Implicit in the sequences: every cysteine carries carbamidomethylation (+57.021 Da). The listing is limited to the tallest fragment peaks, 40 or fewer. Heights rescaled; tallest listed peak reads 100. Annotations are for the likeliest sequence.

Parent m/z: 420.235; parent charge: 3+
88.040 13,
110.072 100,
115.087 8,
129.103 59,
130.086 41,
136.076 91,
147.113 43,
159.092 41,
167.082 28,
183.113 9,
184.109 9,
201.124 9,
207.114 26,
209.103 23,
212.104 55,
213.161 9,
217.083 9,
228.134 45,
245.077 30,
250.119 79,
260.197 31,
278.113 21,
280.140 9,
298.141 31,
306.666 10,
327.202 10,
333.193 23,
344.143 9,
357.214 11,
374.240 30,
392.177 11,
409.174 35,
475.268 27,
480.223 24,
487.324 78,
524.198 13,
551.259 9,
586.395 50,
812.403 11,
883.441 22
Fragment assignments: y1 (147.113) | y2 (260.197) | y3 (374.240) | y4 (487.324) | y5 (586.395) | b2 (245.077) | b3 (344.143) | y1-18 (129.103) | y1-17 (130.086) | y3-17 (357.214) | a2 (217.083) | internal VLN (327.202) | imm(D) (88.040)
Suggested sequence: EDVTDIVLNLK
ID confidence: 99%
Modified residues: none
Formula: C55H95N13O20
Share of listed intensity explained: 35%
Bond coverage: 7 of 10
Protein's organism: Paracoccus denitrificans
Observed mass: 1257.683 Da
Order taken from the database: E1-D2, T4-I6

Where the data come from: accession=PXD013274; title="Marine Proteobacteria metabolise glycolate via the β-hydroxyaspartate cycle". Organism of origin: Paracoccus denitrificans PD1222. Sample conditions: strain: PD1222; material: cells; time: mid-exponential phase; extract: SDS lysate, tryptic peptides (SP3). Cleavage enzyme: trypsin. Spectra from Q Exactive.